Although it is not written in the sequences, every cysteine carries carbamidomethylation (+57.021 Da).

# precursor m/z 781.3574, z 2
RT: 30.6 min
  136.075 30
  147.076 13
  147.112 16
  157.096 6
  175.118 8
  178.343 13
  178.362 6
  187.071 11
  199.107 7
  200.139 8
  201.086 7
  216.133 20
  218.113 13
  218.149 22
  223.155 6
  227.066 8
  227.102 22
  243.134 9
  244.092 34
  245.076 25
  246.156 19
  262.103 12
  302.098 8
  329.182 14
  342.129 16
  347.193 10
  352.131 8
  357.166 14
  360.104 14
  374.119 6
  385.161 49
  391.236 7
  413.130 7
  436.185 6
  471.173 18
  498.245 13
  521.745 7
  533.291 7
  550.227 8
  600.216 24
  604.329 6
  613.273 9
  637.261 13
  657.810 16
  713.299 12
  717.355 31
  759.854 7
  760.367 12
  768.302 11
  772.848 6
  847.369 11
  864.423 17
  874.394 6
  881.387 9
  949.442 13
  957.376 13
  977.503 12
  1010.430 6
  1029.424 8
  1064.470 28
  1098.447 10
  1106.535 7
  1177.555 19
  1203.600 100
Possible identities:
1) [Carbamyl]-GFHIDGCQASVEAK	very likely, 85%
Formula: C65H100N20O23S | Theoretical neutral mass: 1560.6991 Da | Error: +0.7 ppm | Cleavages seen: 9 of 13 | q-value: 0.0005 | Neutral mass: 1560.700 Da | Stretches of unproven order: G1-F2, G6-Q8, S10-V11
Labelled peaks:
  136.075 30 (?)
  147.076 13 (?)
  147.112 16 (y1)
  157.096 6 (?)
  175.118 8 (?)
  178.343 13 (?)
  178.362 6 (?)
  187.071 11 (?)
  199.107 7 (?)
  200.139 8 (y2-H2O)
  201.086 7 (?)
  216.133 20 (?)
  218.113 13 (?)
  218.149 22 (y2)
  223.155 6 (?)
  227.066 8 (?)
  227.102 22 (?)
  243.134 9 (?)
  244.092 34 (?)
  245.076 25 (?)
  246.156 19 (?)
  262.103 12 (?)
  302.098 8 (?)
  329.182 14 (y3-H2O)
  342.129 16 (?)
  347.193 10 (y3)
  352.131 8 (?)
  357.166 14 (a3)
  360.104 14 (?)
  374.119 6 (?)
  385.161 49 (b3)
  391.236 7 (?)
  413.130 7 (?)
  436.185 6 (?)
  471.173 18 (?)
  498.245 13 (b4)
  521.745 7 (?)
  533.291 7 (y5)
  550.227 8 (?)
  600.216 24 (?)
  604.329 6 (y6)
  613.273 9 (b5)
  637.261 13 (?)
  657.810 16 (y12++)
  713.299 12 (?)
  717.355 31 (?)
  759.854 7 (?)
  760.367 12 (?)
  768.302 11 (?)
  772.848 6 (p-NH3++)
  847.369 11 (?)
  864.423 17 (?)
  874.394 6 (?)
  881.387 9 (?)
  949.442 13 (y9)
  957.376 13 (?)
  977.503 12 (?)
  1010.430 6 (?)
  1029.424 8 (b9)
  1064.470 28 (y10)
  1098.447 10 (b10-H2O)
  1106.535 7 (?)
  1177.555 19 (y11)
  1203.600 100 (?)

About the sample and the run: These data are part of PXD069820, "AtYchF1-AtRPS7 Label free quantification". Organism(s): Arabidopsis thaliana. Sample conditions: material: whole seedlings; time: 11 days old. Proteins were digested with trypsin. MS2 spectra: HCD, acquired on Orbitrap Fusion Lumos.